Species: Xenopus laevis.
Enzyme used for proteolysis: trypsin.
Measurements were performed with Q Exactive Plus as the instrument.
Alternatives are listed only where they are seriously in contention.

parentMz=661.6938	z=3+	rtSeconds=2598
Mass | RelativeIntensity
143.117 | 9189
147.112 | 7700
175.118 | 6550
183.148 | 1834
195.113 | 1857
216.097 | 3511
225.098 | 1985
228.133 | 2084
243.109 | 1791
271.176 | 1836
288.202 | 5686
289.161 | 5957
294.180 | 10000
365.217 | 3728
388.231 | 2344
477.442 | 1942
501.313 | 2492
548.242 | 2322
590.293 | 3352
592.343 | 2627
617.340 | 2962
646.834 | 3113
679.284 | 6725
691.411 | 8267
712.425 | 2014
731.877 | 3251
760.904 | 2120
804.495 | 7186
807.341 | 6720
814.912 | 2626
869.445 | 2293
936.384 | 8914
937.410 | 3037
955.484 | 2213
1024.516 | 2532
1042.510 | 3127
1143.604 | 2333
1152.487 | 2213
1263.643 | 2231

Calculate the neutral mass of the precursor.
The expression (m/z − 1.00728) × 3 evaluates to 1982.060 Da.

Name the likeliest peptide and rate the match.
KVQGGGALEDSHLVAGVAFK - very strong, 99%

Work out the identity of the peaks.
294.18 (y2); 691.41 (y7); 147.11 (y1); 804.50 (y8); 365.22 (y3); 590.29 (b12²⁺); 731.88 (b15²⁺); 1042.51 (b11); 646.83 (b13²⁺); 592.34 (y6); 1024.52 (b11-H2O); 1143.60 (y11); 869.45 (y18-H2O²⁺); 955.48 (b10); 228.13 (int VQ); 225.10 (int SH); 243.11 (int QGG)

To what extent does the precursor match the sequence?
Since the calculated m/z is 661.6935, the error works out to +0.5 ppm.

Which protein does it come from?
T-complex protein 1 subunit eta (LOC495278, Q7ZYP8), residues 217 to 236 (not unique: other genes encoding it, 1).

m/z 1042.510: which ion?
The identity of the m/z 1042.510 peak is b11: the first 11 residues (KVQGGGALEDS), charge 1+.

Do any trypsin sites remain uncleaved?
The chain stayed uncut after K1, which makes 1.